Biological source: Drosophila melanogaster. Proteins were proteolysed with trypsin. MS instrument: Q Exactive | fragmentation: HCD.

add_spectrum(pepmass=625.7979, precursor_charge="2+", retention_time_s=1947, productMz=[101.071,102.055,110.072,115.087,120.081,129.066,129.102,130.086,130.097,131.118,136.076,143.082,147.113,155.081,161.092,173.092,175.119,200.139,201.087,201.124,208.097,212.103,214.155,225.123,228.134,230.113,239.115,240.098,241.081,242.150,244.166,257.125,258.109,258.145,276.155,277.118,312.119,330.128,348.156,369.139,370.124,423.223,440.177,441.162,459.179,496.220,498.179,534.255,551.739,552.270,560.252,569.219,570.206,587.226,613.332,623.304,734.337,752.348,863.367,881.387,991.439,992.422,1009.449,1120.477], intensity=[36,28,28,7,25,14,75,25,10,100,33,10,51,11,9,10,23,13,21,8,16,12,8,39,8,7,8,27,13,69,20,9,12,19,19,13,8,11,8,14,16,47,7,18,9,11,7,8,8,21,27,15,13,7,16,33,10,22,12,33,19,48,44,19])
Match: LQQEEAEFEK
Assignment confidence: high
Modifications: none | Monoisotopic mass: 1249.5826 Da | Explained intensity: 64% | Protein match: Gamma tubulin ring protein (Grip163, Q9GP62) | Position in protein: 1292-1301 | Protein's organism: Drosophila melanogaster | Observed mass: 1249.581 Da
Ion assignments: 147.113 y1 | 276.155 y2 | 423.223 y3 | 552.270 y4 | 623.304 y5 | 752.348 y6 | 881.387 y7 | 1009.449 y8 | 242.150 b2 | 129.102 y1-H2O | 130.086 y1-NH3 | 258.145 y2-H2O | 534.255 y4-H2O | 734.337 y6-H2O | 991.439 y8-H2O | 992.422 y8-NH3 | 496.220 y8-H2O++ | 1120.477 y9-NH3 | 560.252 y9-H2O++ | 225.123 b2-NH3 | 214.155 a2 | 173.092 internal EA-CO | 201.087 internal EA | 230.113 internal QE-CO | 240.098 internal QE-H2O | 257.125 internal QQ | 258.109 internal QE | 277.118 internal EF | 312.119 internal EEA-H2O | 330.128 internal EEA | 348.156 internal AEF | 101.071 immonium Q | 102.055 immonium E | 120.081 immonium F